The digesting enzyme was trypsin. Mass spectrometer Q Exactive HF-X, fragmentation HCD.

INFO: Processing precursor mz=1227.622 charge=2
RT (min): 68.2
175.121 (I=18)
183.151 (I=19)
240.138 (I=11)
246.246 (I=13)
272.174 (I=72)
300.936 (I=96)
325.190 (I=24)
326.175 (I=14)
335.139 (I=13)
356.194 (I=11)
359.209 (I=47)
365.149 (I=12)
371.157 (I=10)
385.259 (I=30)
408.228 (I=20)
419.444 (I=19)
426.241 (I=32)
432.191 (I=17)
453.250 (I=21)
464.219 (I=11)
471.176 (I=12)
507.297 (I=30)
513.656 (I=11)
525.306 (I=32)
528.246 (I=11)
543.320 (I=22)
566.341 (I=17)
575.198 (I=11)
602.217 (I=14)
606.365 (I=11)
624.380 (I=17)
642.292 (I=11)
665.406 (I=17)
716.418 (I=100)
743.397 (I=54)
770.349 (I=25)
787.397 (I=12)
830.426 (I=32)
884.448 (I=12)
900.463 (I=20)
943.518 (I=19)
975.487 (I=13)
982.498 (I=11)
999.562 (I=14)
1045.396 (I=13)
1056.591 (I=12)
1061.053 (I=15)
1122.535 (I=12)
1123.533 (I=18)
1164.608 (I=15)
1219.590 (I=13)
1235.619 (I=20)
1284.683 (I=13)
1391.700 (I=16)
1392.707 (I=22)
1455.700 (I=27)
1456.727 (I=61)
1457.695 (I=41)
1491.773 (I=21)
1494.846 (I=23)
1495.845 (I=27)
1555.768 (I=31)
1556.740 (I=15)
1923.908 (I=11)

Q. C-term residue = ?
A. That is arginine (R).

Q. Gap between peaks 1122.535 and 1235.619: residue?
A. The spacing comes out at 113.084. That corresponds to leucine or isoleucine (L/I), residue mass 113.084.

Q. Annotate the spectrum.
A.
y1+: 175.121
y2+: 272.174
internal NPI: 325.190
b3+: 335.139
internal INQ: 356.194
y3+: 385.259
b4+: 432.191
internal PINQ: 453.250
b5-NH3+: 528.246
b6-NH3+: 642.292
internal PINQIV: 665.406
y6+: 716.418
b7-NH3+: 770.349
b8+: 900.463
y9+: 975.487
b9-NH3+: 982.498
y10+: 1122.535
y11+: 1235.619
y13-CH4SO+: 1391.700
y13-CH4SO+ 13C: 1392.707
y13+: 1455.700

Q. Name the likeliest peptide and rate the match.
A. GYNPINQIVGYLM(ox)SGDPAYIPR (0.99)

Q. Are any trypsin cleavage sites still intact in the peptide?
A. There are none.

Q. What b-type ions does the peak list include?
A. b3, b4 and b8.

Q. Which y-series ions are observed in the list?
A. y1, y2, y3, y6, y9, y10, y11 and y13.